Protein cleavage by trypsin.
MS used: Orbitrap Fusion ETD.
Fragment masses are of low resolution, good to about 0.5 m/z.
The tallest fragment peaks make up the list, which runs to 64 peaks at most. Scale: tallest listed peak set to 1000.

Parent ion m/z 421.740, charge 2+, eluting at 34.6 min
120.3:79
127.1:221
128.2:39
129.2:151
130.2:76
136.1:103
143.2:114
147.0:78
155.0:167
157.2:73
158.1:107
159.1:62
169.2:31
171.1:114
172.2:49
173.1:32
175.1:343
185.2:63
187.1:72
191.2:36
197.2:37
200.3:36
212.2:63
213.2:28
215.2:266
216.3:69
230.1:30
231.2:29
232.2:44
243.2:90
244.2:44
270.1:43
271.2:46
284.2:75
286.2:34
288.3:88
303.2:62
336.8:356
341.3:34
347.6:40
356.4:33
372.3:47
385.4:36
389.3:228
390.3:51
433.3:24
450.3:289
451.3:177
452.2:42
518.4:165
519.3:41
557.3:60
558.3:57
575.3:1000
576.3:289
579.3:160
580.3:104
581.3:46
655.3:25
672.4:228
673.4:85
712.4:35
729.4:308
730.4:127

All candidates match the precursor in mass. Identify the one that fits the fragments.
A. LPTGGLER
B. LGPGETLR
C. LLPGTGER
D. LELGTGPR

The answer is B. Matched b and y ions: 2 for A, 9 for B, 4 for C and 6 for D.

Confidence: 0.99
Fragment ions: y1+ +R 175.1, y2+ +L 288.3, y3+ +T 389.3, y4+ +E 518.4, y5+ +G 575.3, y6+ +P 672.4, y6++ 336.8, y7+ +G 729.4, b2+ +LG 171.1, y1-H2O+ 157.2, y1-NH3+ 158.1, y2-NH3+ 271.2, y3-NH3+ 372.3, y5-H2O+ 557.3, y6-NH3+ 655.3, y7-NH3+ 712.4, a2+ 143.2, y3+ isotope 390.3, y4+ isotope 519.3, y5+ isotope 576.3, y6+ isotope 673.4, y7+ isotope 730.4